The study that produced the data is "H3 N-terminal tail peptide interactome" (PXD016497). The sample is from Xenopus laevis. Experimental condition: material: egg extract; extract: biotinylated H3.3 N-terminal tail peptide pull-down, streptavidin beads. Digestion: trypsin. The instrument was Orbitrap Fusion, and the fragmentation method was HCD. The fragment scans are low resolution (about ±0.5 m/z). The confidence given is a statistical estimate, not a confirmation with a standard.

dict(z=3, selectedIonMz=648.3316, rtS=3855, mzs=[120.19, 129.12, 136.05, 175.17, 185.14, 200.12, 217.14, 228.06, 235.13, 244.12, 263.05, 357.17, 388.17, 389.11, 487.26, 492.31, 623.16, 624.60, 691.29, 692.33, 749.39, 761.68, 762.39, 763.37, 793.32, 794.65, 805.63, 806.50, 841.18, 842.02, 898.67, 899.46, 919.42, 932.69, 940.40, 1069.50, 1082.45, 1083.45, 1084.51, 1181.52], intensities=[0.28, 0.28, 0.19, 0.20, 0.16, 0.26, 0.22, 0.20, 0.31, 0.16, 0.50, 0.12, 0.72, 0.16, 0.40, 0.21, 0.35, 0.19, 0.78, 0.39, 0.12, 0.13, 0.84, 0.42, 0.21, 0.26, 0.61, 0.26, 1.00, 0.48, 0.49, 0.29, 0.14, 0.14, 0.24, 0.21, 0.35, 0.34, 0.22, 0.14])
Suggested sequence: FDASYDRGVAVAGFVGVGR, 0.99
Molecular formula: C87H131N25O26
Mass error: +1.7 ppm
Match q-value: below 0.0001
Stretches of unproven order: Y5-D6, R7-A10, G13-F14, G16-G18
Peak annotations:
| m/z | ion |
|---|---|
| 841.18 | y17++ |
| 762.39 | y8 |
| 691.29 | y7 |
| 388.17 | y4 |
| 805.63 | y16++ |
| 263.05 | b2 |
| 898.67 | y18++ |
| 763.37 | y8 M+1 |
| 487.26 | y5 |
| 692.33 | y7 M+1 |
| 623.16 | y13++ |
| 1082.45 | b10 |
| 235.13 | a2 |
| 175.17 | y1 |
| 136.05 | imm Y |
| 389.11 | y4 M+1 |
| 244.12 | y5++ |
| 1181.52 | b11 |
| 761.68 | y15++ |